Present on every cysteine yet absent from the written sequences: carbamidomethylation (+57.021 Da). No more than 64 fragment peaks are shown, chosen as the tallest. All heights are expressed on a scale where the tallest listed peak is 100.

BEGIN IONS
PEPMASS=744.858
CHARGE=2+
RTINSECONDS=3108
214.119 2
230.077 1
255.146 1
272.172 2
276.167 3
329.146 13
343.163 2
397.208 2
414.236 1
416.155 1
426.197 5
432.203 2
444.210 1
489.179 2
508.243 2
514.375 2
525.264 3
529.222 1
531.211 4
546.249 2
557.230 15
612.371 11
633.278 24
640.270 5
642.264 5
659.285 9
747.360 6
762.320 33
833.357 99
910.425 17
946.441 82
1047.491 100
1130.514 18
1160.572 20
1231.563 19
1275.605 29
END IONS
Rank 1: VNDLTIAESNCPR (99%)
Elemental formula: C60H101N19O23S; Calculated mass: 1487.7038 Da; Bond coverage: 10 of 12; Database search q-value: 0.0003; Precursor neutral mass: 1487.701 Da; Cleavage: one end was not made by the enzyme; Order taken from the database: V1-N2, P12-R13
Peak annotations:
214.12,b2
230.08,int. ND
255.15,y2-NH3
272.17,y2
329.15,b3
343.16,int. NDL
432.20,y3
444.21,int. NDLT
525.26,b5-H2O
529.22,y4-NH3
546.25,y4
633.28,y5
762.32,y6
833.36,y7
946.44,y8
1047.49,y9
1160.57,y10
1275.61,y11

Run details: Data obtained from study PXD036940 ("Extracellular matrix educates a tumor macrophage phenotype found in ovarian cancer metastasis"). Sample: Homo sapiens. The sample: clinical group: ovarian cancer metastasis; extract: ECM enrichment, urea solubilization, trypsin digest. Peptides were generated by digestion with trypsin. The instrument used was Q Exactive.